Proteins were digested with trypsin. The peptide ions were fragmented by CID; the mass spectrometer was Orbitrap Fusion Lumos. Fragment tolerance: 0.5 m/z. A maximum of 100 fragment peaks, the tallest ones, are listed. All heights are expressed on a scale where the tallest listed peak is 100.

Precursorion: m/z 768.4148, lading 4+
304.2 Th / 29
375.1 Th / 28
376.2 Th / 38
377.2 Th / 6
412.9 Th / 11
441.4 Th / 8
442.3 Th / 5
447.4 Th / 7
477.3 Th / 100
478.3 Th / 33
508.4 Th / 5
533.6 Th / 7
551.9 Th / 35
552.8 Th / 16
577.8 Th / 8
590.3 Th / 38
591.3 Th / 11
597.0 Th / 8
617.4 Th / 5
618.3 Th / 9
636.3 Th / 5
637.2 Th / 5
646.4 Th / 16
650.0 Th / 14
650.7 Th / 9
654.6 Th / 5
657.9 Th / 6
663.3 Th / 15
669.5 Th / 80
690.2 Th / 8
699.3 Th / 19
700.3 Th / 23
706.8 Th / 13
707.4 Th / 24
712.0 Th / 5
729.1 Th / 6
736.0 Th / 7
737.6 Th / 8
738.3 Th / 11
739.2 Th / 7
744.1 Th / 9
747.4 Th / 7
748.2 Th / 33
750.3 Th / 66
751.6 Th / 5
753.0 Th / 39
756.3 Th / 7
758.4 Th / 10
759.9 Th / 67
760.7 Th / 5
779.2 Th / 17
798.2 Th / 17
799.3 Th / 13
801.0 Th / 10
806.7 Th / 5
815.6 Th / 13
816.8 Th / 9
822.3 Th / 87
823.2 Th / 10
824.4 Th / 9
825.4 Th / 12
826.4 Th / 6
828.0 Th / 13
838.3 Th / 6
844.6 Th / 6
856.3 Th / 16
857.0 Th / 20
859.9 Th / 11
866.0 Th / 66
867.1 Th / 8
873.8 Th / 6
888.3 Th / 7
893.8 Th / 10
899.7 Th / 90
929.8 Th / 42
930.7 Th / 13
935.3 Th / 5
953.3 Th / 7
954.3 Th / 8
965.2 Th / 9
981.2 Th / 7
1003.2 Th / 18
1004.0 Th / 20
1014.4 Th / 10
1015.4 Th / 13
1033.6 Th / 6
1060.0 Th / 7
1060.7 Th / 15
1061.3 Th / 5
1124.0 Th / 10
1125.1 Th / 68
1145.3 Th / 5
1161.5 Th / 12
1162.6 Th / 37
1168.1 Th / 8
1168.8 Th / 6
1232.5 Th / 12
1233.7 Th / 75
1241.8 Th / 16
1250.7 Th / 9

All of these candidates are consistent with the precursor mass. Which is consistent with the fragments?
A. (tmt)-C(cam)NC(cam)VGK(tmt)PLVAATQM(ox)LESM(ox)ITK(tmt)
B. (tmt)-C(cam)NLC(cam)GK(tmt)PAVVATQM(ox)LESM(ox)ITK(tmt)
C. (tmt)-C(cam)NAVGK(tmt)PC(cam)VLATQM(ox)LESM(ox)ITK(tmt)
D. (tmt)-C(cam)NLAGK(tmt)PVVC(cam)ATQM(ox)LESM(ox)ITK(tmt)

D; (tmt)-C(cam)NLAGK(tmt)PVVC(cam)ATQM(ox)LESM(ox)ITK(tmt). Matched b and y ions stand at 16 for A, 17 for B, 16 for C and 19 for D.

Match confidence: almost certain
Matched peaks: 376.2 = y1 | 377.2 = y1 13C | 412.9 = y5(2+) | 477.3 = y2 | 478.3 = y2 13C | 551.9 = b6(2+) | 590.3 = y3 | 591.3 = y3 13C | 617.4 = b3 | 650.0 = b8(2+) | 699.3 = b9(2+) | 779.2 = b10(2+) | 929.8 = b13(2+) | 1003.2 = b14(2+) | 1124.0 = b16(2+) | 1168.1 = b17(2+)